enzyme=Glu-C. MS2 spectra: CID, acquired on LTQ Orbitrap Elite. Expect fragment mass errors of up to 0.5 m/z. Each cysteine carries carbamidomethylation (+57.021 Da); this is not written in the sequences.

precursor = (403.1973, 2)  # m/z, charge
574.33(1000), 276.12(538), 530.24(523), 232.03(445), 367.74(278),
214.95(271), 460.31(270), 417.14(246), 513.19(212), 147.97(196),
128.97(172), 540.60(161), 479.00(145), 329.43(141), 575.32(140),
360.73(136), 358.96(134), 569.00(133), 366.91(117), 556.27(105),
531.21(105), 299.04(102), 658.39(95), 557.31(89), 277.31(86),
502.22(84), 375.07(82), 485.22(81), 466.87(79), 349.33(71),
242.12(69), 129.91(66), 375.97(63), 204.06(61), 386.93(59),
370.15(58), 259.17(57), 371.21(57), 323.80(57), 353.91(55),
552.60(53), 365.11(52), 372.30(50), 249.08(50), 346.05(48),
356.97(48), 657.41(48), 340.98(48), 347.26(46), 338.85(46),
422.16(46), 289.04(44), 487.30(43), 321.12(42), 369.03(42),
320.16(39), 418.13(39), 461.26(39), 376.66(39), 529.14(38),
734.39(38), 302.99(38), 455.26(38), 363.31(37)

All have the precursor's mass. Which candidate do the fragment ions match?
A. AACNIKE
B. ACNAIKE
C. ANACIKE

Option B. b and y ion matches: 9 for A, 12 for B and 8 for C.

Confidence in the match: 0.99
Explained peaks: 147.97 -> y1, 276.12 -> y2, 460.31 -> y4, 574.33 -> y5, 734.39 -> y6, 367.74 -> y6^2, 232.03 -> b2, 346.05 -> b3, 417.14 -> b4, 530.24 -> b5, 658.39 -> b6, 259.17 -> y2-NH3, 556.27 -> y5-H2O, 513.19 -> b5-NH3, 204.06 -> a2, 502.22 -> a5, 418.13 -> b4 M+1, 461.26 -> y4 M+1, 531.21 -> b5 M+1, 575.32 -> y5 M+1